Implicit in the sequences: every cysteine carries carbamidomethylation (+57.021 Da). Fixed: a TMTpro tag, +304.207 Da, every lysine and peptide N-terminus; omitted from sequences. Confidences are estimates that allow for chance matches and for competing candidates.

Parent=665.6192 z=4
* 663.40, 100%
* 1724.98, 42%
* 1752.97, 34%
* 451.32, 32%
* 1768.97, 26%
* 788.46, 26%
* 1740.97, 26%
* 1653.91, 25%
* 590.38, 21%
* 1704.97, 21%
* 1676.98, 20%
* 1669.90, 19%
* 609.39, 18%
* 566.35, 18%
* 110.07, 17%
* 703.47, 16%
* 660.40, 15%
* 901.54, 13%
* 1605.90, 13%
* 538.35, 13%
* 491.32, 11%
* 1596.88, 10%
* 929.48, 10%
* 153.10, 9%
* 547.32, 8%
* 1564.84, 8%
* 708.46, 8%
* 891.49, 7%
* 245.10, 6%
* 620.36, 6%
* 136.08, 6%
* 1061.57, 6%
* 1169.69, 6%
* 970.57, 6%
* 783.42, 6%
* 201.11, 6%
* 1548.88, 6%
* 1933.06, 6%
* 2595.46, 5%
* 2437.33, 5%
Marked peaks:
| m/z | ion |
|---|---|
| 451.32 | y1 |
| 566.35 | y2 |
| 663.40 | y3 |
| 891.49 | y5 |
| 491.32 | b2 |
| 590.38 | b3 |
| 703.47 | b4 |
| 1669.90 | b13 |
| 1768.97 | b14 |
| 1548.88 | b12-CH4SO |
| 1605.90 | b13-CH4SO |
| 1704.97 | b14-CH4SO |
| 1933.06 | b16-CH4SO |
| 1740.97 | a14 |
| 110.07 | imm H |
Top hit: SVVLM(+15.99)SHLGRPDGVPMPDK (confidence 80%); or SVVLMSHLGRPDGVPM(+15.99)PDK (confidence 10%)
The doubt is over which residue is modified.

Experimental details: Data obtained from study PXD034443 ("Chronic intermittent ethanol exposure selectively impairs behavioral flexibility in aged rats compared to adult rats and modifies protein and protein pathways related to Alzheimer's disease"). Sample organism: Rattus norvegicus. Sample details: material: hippocampus; time: aged (70 weeks old at start); tmt mix: ethanol gavage and water gavage rats; fraction: 13. Peptides were generated by digestion with trypsin. MS instrument: Q Exactive HF.